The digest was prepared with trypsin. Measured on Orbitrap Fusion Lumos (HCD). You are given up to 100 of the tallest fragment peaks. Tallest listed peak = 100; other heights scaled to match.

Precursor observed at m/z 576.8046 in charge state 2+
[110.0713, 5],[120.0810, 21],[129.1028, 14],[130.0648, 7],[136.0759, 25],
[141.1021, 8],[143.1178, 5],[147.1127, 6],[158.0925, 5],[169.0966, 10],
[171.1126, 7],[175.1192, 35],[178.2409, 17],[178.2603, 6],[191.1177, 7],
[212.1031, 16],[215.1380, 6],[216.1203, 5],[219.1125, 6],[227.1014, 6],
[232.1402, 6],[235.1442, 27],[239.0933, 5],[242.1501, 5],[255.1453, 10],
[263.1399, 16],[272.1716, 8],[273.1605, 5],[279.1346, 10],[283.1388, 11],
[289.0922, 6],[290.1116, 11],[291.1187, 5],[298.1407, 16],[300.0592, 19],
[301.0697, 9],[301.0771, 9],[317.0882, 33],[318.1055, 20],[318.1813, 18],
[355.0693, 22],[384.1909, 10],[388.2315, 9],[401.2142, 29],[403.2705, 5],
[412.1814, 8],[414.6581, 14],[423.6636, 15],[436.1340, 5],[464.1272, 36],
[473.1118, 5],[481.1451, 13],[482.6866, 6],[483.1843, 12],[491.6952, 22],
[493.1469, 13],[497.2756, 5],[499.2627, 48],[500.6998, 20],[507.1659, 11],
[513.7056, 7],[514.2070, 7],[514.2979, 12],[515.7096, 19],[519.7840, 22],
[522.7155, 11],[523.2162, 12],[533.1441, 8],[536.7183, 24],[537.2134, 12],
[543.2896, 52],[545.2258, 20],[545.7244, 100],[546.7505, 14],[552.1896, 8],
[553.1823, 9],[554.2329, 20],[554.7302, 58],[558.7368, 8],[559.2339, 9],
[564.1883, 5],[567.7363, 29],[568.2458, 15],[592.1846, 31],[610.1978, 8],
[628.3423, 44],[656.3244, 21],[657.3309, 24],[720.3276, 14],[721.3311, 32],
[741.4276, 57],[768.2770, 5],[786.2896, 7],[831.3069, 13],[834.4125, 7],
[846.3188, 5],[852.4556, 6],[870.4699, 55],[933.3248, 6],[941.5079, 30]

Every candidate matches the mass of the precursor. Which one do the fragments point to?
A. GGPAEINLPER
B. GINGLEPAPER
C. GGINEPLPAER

Answer: A

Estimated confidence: near certain
Peak identities: y1-NH3 = 158.09, y1 = 175.12, b3 = 212.10, a4 = 255.15, b4 = 283.14, internal-PAE = 298.14, y3-NH3 = 384.19, y3 = 401.21, b5 = 412.18, y4-NH3 = 497.28, y4 = 514.30, y9^2 = 519.78, y5 = 628.34, y6 = 741.43, y7-H2O = 852.46, y7 = 870.47, y8 = 941.51